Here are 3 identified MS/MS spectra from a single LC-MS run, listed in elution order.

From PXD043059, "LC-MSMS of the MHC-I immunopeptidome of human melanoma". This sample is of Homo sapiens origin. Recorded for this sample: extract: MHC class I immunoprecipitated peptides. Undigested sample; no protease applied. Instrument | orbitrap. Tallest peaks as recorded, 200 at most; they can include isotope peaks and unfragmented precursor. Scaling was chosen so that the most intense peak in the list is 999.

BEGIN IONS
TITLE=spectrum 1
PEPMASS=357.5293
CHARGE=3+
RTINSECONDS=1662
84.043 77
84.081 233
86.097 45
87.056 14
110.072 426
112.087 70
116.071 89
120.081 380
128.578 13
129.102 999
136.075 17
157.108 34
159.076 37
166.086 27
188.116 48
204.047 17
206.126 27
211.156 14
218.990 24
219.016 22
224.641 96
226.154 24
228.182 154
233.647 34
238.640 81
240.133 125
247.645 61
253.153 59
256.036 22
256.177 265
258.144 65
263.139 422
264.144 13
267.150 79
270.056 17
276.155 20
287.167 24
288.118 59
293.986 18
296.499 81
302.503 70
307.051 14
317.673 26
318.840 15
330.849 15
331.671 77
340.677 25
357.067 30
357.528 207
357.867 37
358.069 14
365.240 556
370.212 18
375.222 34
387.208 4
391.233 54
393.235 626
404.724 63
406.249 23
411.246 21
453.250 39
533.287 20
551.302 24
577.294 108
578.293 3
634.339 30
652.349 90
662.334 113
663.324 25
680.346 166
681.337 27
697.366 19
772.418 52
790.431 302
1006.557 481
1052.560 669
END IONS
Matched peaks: 166.086 [y1] | 263.139 [y2] | 391.233 [y3] | 577.294 [y5] | 256.177 [b2] | 393.235 [b3] | 247.645 [b4^2+] | 551.302 [b5] | 276.155 [b5^2+] | 680.346 [b6] | 340.677 [b6^2+] | 404.724 [b7^2+] | 453.250 [b8^2+] | 120.081 [b2-NH3^2+] | 375.222 [b3-H2O] | 188.116 [b3-H2O^2+] | 238.640 [b4-H2O^2+] | 267.150 [b5-H2O^2+] | 662.334 [b6-H2O] | 663.324 [b6-NH3] | 331.671 [b6-H2O^2+] | 790.431 [b7-H2O] | 228.182 [a2] | 365.240 [a3] | 652.349 [a6] | 357.528 [p^3+] | 159.076 [int TG] | 226.154 [int KP] | 240.133 [int EK-H2O] | 258.144 [int EK] | 288.118 [int TGE] | 84.043 [immonium E-H2O] | 84.081 [immonium K-NH3] | 110.072 [immonium H] | 112.087 [immonium R-NH3] | 264.144 [y2 iso1] | 578.293 [y5 iso1]
Hits:
1) RVHTGEKPF, near certain
Chemical formula: C48H75N15O13 | Precursor mass error: -0.8 ppm | Intensity explained: 61% | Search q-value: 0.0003

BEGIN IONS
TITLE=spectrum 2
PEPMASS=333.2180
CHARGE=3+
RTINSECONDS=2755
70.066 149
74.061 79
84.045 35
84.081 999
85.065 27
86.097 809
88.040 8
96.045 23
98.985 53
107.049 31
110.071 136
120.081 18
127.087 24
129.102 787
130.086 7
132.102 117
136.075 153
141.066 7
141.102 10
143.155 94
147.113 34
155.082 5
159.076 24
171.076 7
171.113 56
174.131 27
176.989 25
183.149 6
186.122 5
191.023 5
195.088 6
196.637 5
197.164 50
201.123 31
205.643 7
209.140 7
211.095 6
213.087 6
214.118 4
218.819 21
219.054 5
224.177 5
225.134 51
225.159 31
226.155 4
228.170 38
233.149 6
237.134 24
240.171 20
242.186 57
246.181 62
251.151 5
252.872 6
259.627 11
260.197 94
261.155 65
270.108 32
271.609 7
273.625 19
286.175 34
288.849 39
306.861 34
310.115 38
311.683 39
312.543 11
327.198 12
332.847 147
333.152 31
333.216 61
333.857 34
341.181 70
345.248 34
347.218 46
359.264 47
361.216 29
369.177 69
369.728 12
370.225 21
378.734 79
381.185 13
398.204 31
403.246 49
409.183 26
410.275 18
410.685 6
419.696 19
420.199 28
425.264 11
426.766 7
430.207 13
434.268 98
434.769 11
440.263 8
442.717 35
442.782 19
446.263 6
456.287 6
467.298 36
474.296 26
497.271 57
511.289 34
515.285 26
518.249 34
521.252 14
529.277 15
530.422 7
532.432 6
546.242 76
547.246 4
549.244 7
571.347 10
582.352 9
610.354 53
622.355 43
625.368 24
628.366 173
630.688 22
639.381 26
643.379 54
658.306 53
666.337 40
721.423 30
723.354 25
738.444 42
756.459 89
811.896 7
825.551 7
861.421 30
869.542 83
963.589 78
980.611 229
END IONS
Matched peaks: 132.102 [y1] | 260.197 [y2] | 359.264 [y3] | 474.296 [y4] | 571.347 [y5] | 286.175 [y5^2+] | 628.366 [y6] | 756.459 [y7] | 378.734 [y7^2+] | 869.542 [y8] | 242.186 [b2] | 639.381 [b6] | 738.444 [b7] | 369.728 [b7^2+] | 610.354 [y6-H2O] | 370.225 [y7-NH3^2+] | 426.766 [y8-NH3^2+] | 224.177 [b2-H2O] | 225.159 [b2-NH3] | 410.275 [b4-NH3] | 205.643 [b4-NH3^2+] | 622.355 [b6-NH3] | 311.683 [b6-NH3^2+] | 721.423 [b7-NH3] | 361.216 [b7-NH3^2+] | 425.264 [b8-NH3^2+] | 333.216 [p^3+] | 270.108 [int GPD] | 369.177 [int GPDV] | 398.204 [int KGPD] | 70.066 [immonium P] | 84.081 [immonium K-NH3] | 86.097 [immonium L/I] | 88.040 [immonium D]
Hits:
1) KLKGPDVKL, near certain
Chemical formula: C46H84N12O12 | Precursor mass error: -1.0 ppm | Intensity explained: 46% | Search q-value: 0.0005

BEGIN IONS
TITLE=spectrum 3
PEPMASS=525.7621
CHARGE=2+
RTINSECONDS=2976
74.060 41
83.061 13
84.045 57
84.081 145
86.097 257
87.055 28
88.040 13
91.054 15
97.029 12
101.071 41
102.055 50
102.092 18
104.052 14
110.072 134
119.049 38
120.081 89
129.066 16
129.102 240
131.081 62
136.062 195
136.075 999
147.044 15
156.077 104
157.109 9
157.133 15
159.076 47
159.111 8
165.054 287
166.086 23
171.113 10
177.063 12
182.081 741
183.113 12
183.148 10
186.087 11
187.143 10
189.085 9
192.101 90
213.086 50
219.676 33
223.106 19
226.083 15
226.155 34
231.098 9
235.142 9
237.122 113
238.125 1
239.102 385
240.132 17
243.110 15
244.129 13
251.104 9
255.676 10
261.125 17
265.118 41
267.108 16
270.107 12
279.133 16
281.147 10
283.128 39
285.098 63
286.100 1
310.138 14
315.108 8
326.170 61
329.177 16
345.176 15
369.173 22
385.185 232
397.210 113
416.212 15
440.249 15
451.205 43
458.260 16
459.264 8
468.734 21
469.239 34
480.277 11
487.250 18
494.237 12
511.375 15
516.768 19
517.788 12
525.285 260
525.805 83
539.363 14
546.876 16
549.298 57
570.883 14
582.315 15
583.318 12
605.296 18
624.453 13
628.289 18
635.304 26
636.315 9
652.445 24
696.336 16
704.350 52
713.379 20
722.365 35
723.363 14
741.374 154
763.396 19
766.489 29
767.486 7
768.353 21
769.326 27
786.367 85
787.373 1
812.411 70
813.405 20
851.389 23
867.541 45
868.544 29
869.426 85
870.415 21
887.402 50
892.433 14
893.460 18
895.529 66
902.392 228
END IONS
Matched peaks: 182.081 [y1] | 239.102 [y2] | 310.138 [y3] | 635.304 [y6] | 763.396 [y7] | 892.433 [y8] | 159.076 [b2] | 416.212 [b4] | 628.289 [b6] | 741.374 [b7] | 812.411 [b8] | 869.426 [b9] | 270.107 [b3-H2O] | 131.081 [a2] | 713.379 [a7] | 101.071 [int AG-CO] | 129.066 [int AG] | 213.086 [int PD] | 226.155 [int KP] | 326.170 [int PDL] | 345.176 [int SEK] | 84.045 [immonium E-H2O] | 84.081 [immonium K-NH3] | 86.097 [immonium L/I] | 88.040 [immonium D] | 102.055 [immonium E] | 136.075 [immonium Y]
Hits:
1) ASEKPDLAGY, very likely
Chemical formula: C46H71N11O17 | Precursor mass error: +6.4 ppm | Intensity explained: 47% | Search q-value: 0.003